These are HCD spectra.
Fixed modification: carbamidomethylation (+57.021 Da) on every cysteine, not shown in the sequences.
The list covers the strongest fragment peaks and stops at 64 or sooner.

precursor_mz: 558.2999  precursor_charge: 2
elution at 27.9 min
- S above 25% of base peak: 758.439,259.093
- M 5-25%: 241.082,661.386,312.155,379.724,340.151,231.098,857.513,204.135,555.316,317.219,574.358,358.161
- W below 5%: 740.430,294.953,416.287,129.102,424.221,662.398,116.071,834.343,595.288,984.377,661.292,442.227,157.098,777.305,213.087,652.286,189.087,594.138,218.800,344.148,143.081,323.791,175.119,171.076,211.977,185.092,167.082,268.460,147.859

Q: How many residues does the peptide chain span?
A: Length: 11 residues.

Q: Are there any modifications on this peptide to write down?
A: Nope.

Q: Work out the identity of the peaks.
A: y2 (204.14), y3 (317.22), y4 (416.29), y6 (574.36), y7 (661.39), y8 (758.44), y8++ (379.72), y9 (857.51), b2 (259.09), b3 (358.16), y1-H2O (129.10), y8-H2O (740.43), b2-H2O (241.08), b3-H2O (340.15), a2 (231.10), internal-PS-CO (157.10), internal-PS-H2O (167.08), internal-PS (185.09), internal-PSGTV (442.23), internal-PSGTVI (555.32)

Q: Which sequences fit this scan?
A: EEVPSGTVIGK, 0.99